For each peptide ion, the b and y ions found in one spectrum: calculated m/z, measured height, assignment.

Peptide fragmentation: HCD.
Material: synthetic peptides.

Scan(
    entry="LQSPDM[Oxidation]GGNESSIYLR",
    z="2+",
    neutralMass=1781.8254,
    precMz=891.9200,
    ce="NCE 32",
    data=[(175.119,21,"y1"),(242.150,51,"b2"),(288.203,16,"y2"),(329.182,21,"b3"),(451.266,38,"y3"),(541.262,1,"b5"),(564.350,9,"y4"),(621.793,6,"y11^2+"),(651.382,18,"y5"),(679.306,3,"y12^2+"),(688.297,1,"b6"),(727.833,100,"y13^2+"),(738.414,39,"y6"),(745.319,1,"b7"),(771.349,45,"y14^2+"),(835.378,1,"y15^2+"),(867.457,21,"y7"),(981.500,15,"y8"),(1038.521,20,"y9"),(1095.543,62,"y10"),(1219.490,1,"b12"),(1242.578,18,"y11"),(1357.605,14,"y12"),(1454.658,22,"y13"),(1541.690,18,"y14")]
)

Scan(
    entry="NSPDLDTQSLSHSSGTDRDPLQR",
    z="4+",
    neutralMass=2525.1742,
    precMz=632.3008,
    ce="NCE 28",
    data=[(175.119,16,"y1"),(202.082,32,"b2"),(382.195,3,"y10^3+"),(392.725,23,"y6^2+"),(456.892,11,"y12^3+"),(485.903,11,"y13^3+"),(513.314,100,"y4"),(523.597,6,"y14^3+"),(527.246,3,"b5"),(529.273,4,"y9^2+"),(552.608,13,"y15^3+"),(572.789,16,"y10^2+"),(595.294,44,"y16^3+"),(616.305,37,"y11^2+"),(628.977,5,"y17^3+"),(667.319,15,"y18^3+"),(684.834,30,"y12^2+"),(705.014,12,"y19^3+"),(728.350,61,"y13^2+"),(743.356,39,"y20^3+"),(775.707,65,"y21^3+"),(784.892,25,"y14^2+"),(828.408,37,"y15^2+"),(892.438,37,"y16^2+"),(942.962,4,"y17^2+")]
)

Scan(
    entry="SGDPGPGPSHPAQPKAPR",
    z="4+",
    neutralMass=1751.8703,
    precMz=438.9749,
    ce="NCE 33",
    data=[(145.061,66,"b2"),(175.119,6,"y1"),(260.088,49,"b3"),(272.172,12,"y2"),(284.682,22,"y5^2+"),(288.840,7,"y8^3+"),(334.526,7,"y9^3+"),(343.209,21,"y3"),(348.711,2,"y6^2+"),(363.537,1,"y10^3+"),(384.230,6,"y7^2+"),(395.888,22,"y11^3+"),(414.162,4,"b5"),(414.895,24,"y12^3+"),(432.756,87,"y8^2+"),(447.246,76,"y13^3+"),(466.253,46,"y14^3+"),(471.304,9,"y4"),(498.604,21,"y15^3+"),(501.286,20,"y9^2+"),(544.802,9,"y10^2+"),(568.357,100,"y5"),(593.328,38,"y11^2+"),(621.839,80,"y12^2+"),(670.365,35,"y13^2+"),(696.415,17,"y6"),(698.876,56,"y14^2+"),(747.402,1,"y15^2+"),(767.452,13,"y7"),(864.505,77,"y8"),(1001.564,4,"y9"),(1088.596,2,"y10"),(1242.670,1,"y12")]
)

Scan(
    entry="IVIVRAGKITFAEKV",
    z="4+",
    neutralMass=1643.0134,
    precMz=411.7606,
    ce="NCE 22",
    data=[(118.086,2,"y1"),(213.160,10,"b2"),(246.181,1,"y2"),(297.168,1,"y5^2+"),(326.244,1,"b3"),(347.692,1,"y6^2+"),(375.224,1,"y3"),(400.261,1,"b11^3+"),(404.234,1,"y7^2+"),(419.287,2,"b8^2+"),(440.266,4,"y12^3+"),(446.261,3,"y4"),(477.961,100,"y13^3+"),(510.984,69,"y14^3+"),(593.329,3,"y5"),(610.362,1,"y11^2+"),(659.896,2,"y12^2+"),(694.377,4,"y6"),(716.438,3,"y13^2+"),(807.461,1,"y7"),(837.567,1,"b8")]
)

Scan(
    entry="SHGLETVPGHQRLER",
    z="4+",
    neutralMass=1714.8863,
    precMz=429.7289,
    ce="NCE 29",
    data=[(175.119,6,"y1"),(225.098,4,"b2"),(280.160,1,"y6^3+"),(282.120,2,"b3"),(313.151,1,"b6^2+"),(331.518,22,"y8^3+"),(351.206,1,"y5^2+"),(395.204,3,"b4"),(398.223,2,"y10^3+"),(419.736,3,"y6^2+"),(448.246,10,"y7^2+"),(496.773,100,"y8^2+"),(546.307,2,"y9^2+"),(596.831,1,"y10^2+"),(625.294,18,"b6"),(724.362,1,"b7")]
)

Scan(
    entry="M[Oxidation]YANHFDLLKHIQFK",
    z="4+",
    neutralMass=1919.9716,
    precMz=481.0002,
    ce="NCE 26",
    data=[(147.113,18,"y1"),(294.181,8,"y2"),(336.695,58,"y5^2+"),(400.742,8,"y6^2+"),(422.240,6,"y3"),(430.252,5,"y10^3+"),(475.938,17,"y11^3+"),(513.827,14,"y8^2+"),(513.953,37,"y12^3+"),(535.324,17,"y4"),(537.632,100,"y13^3+"),(571.340,41,"y9^2+"),(591.986,47,"y14^3+"),(644.874,38,"y10^2+"),(672.383,27,"y5")]
)

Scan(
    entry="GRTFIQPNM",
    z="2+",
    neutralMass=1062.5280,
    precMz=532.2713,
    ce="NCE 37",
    data=[(150.058,100,"y1"),(264.101,25,"y2"),(352.198,12,"b6^2+"),(361.154,25,"y3"),(462.246,27,"b4"),(575.330,50,"b5"),(703.389,83,"b6"),(914.484,9,"b8")]
)

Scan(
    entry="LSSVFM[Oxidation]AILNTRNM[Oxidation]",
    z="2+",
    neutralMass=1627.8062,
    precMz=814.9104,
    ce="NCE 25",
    data=[(166.053,9,"y1"),(201.123,6,"b2"),(280.096,12,"y2"),(288.155,7,"b3"),(387.224,11,"b4"),(436.197,19,"y3"),(537.245,28,"y4"),(548.268,5,"y9^2+"),(621.802,24,"y10^2+"),(651.288,66,"y5"),(671.336,4,"y11^2+"),(681.328,7,"b6"),(714.852,11,"y12^2+"),(732.387,5,"b13^2+"),(752.365,22,"b7"),(758.368,7,"y13^2+"),(764.372,100,"y6"),(865.449,25,"b8"),(877.456,46,"y7"),(948.493,52,"y8"),(978.533,11,"b9"),(1092.576,7,"b10"),(1095.529,36,"y9"),(1193.623,3,"b11"),(1242.597,51,"y10"),(1341.665,2,"y11"),(1349.725,8,"b12")]
)

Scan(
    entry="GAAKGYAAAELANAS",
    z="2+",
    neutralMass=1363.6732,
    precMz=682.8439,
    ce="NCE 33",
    data=[(106.050,4,"y1"),(129.066,4,"b2"),(177.087,12,"y2"),(200.103,3,"b3"),(291.130,9,"y3"),(328.198,4,"b4"),(345.682,5,"b8^2+"),(362.167,3,"y4"),(381.201,18,"b9^2+"),(385.219,9,"b5"),(445.722,39,"b10^2+"),(475.251,2,"y5"),(502.264,16,"b11^2+"),(537.783,5,"b12^2+"),(548.283,11,"b6"),(594.804,1,"b13^2+"),(604.294,1,"y6"),(619.320,17,"b7"),(630.323,17,"b14^2+"),(675.331,1,"y7"),(690.357,32,"b8"),(761.394,32,"b9"),(890.437,100,"b10"),(1003.521,14,"b11"),(1074.558,10,"b12"),(1165.585,1,"y12"),(1188.601,2,"b13")]
)

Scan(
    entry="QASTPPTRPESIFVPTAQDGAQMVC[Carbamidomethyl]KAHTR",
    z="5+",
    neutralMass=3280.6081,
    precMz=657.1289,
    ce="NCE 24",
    data=[(175.119,3,"y1"),(200.103,5,"b2"),(388.183,2,"b4"),(413.226,2,"y3"),(484.263,2,"y4"),(501.238,5,"y13^3+"),(524.917,5,"y14^3+"),(533.270,2,"b10^2+"),(576.786,6,"b11^2+"),(590.951,100,"y16^3+"),(601.300,5,"y10^2+"),(623.973,8,"y17^3+"),(629.811,11,"y11^2+"),(633.328,29,"b12^2+"),(687.324,20,"y12^2+"),(706.862,37,"b13^2+"),(751.354,22,"y13^2+"),(756.396,23,"b14^2+"),(772.388,4,"y6"),(786.872,21,"y14^2+"),(815.067,3,"y22^3+"),(837.396,14,"y15^2+"),(855.446,4,"b16^2+"),(885.922,80,"y16^2+")]
)

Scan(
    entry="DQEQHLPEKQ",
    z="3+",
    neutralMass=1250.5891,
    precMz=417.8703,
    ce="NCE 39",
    data=[(147.076,100,"y1"),(244.093,33,"b2"),(275.171,80,"y2"),(373.135,10,"b3"),(376.208,7,"y6^2+"),(404.214,14,"y3"),(501.267,88,"y4"),(504.759,2,"y8^2+"),(614.351,13,"y5"),(638.253,6,"b5"),(751.410,3,"y6")]
)